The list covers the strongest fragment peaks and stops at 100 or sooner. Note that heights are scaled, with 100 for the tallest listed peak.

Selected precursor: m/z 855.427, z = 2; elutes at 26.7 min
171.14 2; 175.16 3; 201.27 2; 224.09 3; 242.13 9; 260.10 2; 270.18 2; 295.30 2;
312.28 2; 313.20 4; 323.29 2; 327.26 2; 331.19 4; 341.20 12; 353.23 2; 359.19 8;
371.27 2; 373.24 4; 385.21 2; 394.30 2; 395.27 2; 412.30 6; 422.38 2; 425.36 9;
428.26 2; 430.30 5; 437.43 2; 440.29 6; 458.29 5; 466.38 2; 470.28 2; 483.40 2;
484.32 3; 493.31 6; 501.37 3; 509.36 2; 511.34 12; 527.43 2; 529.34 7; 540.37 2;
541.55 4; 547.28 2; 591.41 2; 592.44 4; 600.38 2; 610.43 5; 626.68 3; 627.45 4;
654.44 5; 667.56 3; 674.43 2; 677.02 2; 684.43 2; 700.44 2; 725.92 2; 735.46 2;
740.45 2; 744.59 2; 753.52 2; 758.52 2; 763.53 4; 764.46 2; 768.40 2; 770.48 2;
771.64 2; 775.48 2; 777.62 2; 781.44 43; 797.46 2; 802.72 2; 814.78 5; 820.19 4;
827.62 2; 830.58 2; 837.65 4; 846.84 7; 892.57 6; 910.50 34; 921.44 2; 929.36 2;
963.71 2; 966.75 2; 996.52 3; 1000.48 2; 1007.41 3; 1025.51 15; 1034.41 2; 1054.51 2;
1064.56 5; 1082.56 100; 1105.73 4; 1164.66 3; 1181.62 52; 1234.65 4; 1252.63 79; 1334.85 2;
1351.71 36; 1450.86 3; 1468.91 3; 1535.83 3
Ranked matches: {"GTTVVAVGDEPGSDLHR": "very high"}
Modified residues: none | Elemental formula: C71H116N22O27 | Matched intensity: 74% | Backbone bonds with an ion: 13 of 16 | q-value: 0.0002 | Precursor neutral mass: 1708.839 Da | Order not shown by the fragments: G1-T3, L15-H16
Annotation:
- y1, 175.16
- b3-18, 242.13
- a4, 331.19
- b4-18, 341.20
- b4, 359.19
- y3, 425.36
- a5, 430.30
- b5-18, 440.29
- b5, 458.29
- a6, 501.37
- b6-18, 511.34
- b6, 529.34
- y4, 540.37
- a7, 600.38
- y5, 627.45
- y6, 684.43
- y7-18, 763.53
- y7, 781.44
- y8-18, 892.57
- y8, 910.50
- y9-18, 1007.41
- y9, 1025.51
- y10-18, 1064.56
- y10, 1082.56
- y11-17, 1164.66
- y11, 1181.62
- y12-18, 1234.65
- y12, 1252.63
- y13, 1351.71
- y14, 1450.86
- b16, 1535.83

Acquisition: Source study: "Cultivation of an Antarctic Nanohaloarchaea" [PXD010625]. Cell pellet bead-beaten in RIPA buffer; proteins separated on 3-8% Tris-acetate gel, silver-stained, sliced by size range, reduced, alkylated, trypsin-digested in gel; nanoLC-MS/MS on Orbitrap Fusion Lumos. Sample details: run type: fraction series; organism: Candidatus Nanohaloarchaeum antarcticus with Halorubrum lacusprofundi (enrichment co-culture); material: cells (whole cell protein extract); extract: SDS-PAGE gel slice, in-gel trypsin digest; fraction: gel slice 52-95 kDa. Enzymatic digestion was performed using trypsin. Data acquired on Orbitrap Fusion Lumos. Low-resolution MS/MS; allow 0.5 m/z on fragment masses.